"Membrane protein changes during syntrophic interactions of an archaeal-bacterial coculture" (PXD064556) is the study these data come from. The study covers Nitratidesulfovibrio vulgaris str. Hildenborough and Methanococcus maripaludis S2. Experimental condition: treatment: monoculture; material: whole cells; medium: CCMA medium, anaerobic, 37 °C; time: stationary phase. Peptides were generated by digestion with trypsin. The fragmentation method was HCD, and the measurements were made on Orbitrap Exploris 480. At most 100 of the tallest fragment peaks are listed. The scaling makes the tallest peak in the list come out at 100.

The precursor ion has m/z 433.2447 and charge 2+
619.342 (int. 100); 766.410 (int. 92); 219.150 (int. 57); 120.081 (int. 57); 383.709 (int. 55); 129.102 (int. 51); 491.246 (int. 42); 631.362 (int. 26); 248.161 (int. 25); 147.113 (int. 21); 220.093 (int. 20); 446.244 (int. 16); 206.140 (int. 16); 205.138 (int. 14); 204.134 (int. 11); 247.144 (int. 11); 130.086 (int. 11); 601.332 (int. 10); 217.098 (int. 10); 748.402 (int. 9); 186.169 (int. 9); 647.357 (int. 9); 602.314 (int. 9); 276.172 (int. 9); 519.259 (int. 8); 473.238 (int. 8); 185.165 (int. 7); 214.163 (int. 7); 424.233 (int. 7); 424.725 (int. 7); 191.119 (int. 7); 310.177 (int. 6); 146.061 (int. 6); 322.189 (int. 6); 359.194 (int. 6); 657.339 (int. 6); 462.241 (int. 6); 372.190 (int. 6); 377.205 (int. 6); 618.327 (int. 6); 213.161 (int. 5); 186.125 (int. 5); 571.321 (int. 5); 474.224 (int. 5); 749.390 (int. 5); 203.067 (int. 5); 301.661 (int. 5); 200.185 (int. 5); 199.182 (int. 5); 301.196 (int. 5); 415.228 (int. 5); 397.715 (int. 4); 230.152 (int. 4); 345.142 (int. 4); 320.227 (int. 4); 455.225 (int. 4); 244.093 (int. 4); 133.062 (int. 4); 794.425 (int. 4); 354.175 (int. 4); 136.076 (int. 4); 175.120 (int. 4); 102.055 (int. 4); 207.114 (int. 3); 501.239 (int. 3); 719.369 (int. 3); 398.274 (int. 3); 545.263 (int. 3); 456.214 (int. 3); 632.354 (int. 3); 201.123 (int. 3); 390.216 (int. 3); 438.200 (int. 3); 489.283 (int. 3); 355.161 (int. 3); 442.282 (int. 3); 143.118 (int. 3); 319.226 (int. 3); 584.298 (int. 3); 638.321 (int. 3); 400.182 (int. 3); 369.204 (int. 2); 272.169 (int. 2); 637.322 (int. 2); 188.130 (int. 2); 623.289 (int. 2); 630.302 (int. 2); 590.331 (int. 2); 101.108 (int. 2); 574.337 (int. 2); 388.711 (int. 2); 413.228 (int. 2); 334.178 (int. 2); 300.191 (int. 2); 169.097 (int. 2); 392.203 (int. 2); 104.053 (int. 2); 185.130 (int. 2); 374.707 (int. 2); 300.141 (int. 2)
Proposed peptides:
  VFKNETK	very high, 99%
Modifications: none; Formula: C39H64N10O12; Backbone bonds with an ion: 6 of 6; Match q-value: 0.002; From protein: Conserved hypothetical archaeal protein (MMP1646, Q6LWR1); Protein positions: 46-52; Neutral mass: 864.475 Da
Peak annotations: 101.108 (imm(K)) | 102.055 (imm(E)) | 120.081 (imm(F)) | 129.102 (y1-H2O) | 130.086 (y1-NH3) | 147.113 (y1) | 219.150 (a2) | 230.152 (y2-H2O) | 244.093 (int NE) | 247.144 (b2) | 248.161 (y2) | 276.172 (int FK) | 301.661 (y5-NH3^2+) | 310.177 (y5^2+) | 345.142 (int NET) | 354.175 (int KNE-H2O) | 359.194 (y3-H2O) | 372.190 (int KNE) | 374.707 (y6-H2O^2+) | 377.205 (y3) | 383.709 (y6^2+) | 390.216 (int FKN) | 424.233 (parent-H2O^2+) | 473.238 (y4-H2O) | 474.224 (y4-NH3) | 489.283 (b4) | 491.246 (y4) | 519.259 (int FKNE) | 590.331 (a5) | 601.332 (y5-H2O) | 602.314 (y5-NH3) | 618.327 (b5) | 619.342 (y5) | 719.369 (b6) | 748.402 (y6-H2O) | 749.390 (y6-NH3) | 766.410 (y6)